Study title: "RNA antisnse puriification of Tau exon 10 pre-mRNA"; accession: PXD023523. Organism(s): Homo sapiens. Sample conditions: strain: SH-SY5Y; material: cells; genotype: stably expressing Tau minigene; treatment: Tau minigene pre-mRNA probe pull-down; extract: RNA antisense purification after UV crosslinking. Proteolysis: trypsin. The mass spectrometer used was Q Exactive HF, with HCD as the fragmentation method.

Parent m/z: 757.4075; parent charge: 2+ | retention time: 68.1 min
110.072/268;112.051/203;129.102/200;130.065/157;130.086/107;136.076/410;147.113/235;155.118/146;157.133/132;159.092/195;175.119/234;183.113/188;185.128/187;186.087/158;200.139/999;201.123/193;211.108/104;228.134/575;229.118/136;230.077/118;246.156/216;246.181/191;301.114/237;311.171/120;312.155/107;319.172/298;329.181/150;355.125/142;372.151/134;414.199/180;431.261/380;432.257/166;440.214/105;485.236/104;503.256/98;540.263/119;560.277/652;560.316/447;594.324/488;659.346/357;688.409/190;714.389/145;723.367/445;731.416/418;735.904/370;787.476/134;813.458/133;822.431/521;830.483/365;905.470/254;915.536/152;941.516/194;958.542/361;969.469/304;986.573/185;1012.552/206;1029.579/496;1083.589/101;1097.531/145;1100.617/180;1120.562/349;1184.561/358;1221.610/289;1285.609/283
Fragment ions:
  175.119 y1 +R
  319.172 y3 +GS
  432.257 y4 +I
  560.316 y6 +GA
  731.416 y7 +K(+43.01)
  830.483 y8 +V
  958.542 y9 +Q
  1029.579 y10 +A
  1100.617 y11 +A
  185.128 b2 +LA
  414.199 b4 +ND
  485.236 b5 +A
  714.389 y7-NH3
  813.458 y8-NH3
  941.516 y9-NH3
  1012.552 y10-NH3
  1083.589 y11-NH3
  157.133 a2
  301.114 int AND
  329.181 int AIGS
  372.151 int ANDA
Peptide matches:
#1 LANDAAQVK(+43.01)GAIGSR: 90%
Molecular formula: C62H108N22O22
Calculated monoisotopic mass: 1512.8009 Da
Bonds covered: 10 of 14
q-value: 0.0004
Protein match: ATP-dependent translocase ABCB1 (ABCB1, P08183)
Species: Homo sapiens
Precursor neutral mass: 1512.800 Da
Order taken from the database: L1-A2, N3-D4, G10-A11, G13-S14